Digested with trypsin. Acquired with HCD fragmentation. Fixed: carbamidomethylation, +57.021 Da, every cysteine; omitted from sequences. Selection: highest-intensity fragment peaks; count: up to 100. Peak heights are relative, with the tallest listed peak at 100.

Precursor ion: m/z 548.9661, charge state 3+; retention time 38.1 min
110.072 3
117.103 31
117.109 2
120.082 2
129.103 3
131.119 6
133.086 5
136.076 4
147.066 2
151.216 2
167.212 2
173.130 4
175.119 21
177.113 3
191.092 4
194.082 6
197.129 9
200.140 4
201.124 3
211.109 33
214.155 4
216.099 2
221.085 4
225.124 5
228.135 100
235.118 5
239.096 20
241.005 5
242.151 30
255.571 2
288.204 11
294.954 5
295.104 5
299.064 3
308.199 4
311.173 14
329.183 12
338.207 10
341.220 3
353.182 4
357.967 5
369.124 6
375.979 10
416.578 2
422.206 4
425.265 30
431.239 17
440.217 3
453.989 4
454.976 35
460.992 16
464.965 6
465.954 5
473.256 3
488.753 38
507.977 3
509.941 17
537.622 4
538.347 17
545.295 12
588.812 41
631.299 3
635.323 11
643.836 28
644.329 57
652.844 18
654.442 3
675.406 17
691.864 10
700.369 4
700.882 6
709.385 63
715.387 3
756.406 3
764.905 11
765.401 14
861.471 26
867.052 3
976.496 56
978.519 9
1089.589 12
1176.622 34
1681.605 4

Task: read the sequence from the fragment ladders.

The precursor ion at m/z 548.9661 carries charge 3+, so its neutral mass is 1643.876 Da.

y ladder (C-terminus first), start = water + proton (19.018):
y1 175.119: +156.101 = R
y2 288.204: +113.085 = L/I
y3 425.265: +137.061 = H
y4 538.347: +113.082 = L/I
y5 675.406: +137.059 = H
y? 861.471: +186.065 = a gap that could be W, or A + D, or E + G
y? 976.496: +115.025 = a gap consistent with D
y? 1089.589: +113.093 = L/I
y? 1176.622: +87.033 = S
Mass difference, last y ion to MH+: 468.26 = residues left unassigned

b ions, from the N-terminus, starting at a proton (1.007):
b2 228.135: +227.128 = a gap that could be A + R, or L/I + N, or Q + V
b3 341.220: +113.085 = L/I

Across the two ladders, b 341.220 to the complement of y 1176.622: 128.05 = Q

Putting the steps together: [gap 227.128]LQSL[gap 115.025][gap 186.065]HLHLR. This is not a full sequence. Mass does not tell L from I, so L stands for either.

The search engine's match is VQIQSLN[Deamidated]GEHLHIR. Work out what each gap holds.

VQ accounts for the 227.128 gap (calc. 227.127).
N[Deamidated] accounts for the 115.025 gap (calc. 115.027).
GE accounts for the 186.065 gap (calc. 186.064).
The peptide's calculated mass is 1643.874 Da.

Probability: 99%
Marked peaks: 175.119 y1 | 288.204 y2 | 425.265 y3 | 538.347 y4 | 675.406 y5 | 338.207 y5^2 | 861.471 y7 | 431.239 y7^2 | 976.496 y8 | 488.753 y8^2 | 1089.589 y9 | 545.295 y9^2 | 1176.622 y10 | 588.812 y10^2 | 652.844 y11^2 | 709.385 y12^2 | 473.256 y12^3 | 228.135 b2 | 341.220 b3 | 643.836 y11-H2O^2 | 644.329 y11-NH3^2 | 764.905 y13-NH3^2 | 211.109 b2-NH3 | 200.140 a2 | 173.130 internal SL-CO | 201.124 internal SL | 214.155 internal QI-CO | 216.099 internal QS | 242.151 internal QI | 311.173 internal IQS-H2O | 329.183 internal IQS | 110.072 imm. H | 765.401 y13-NH3^2 isotope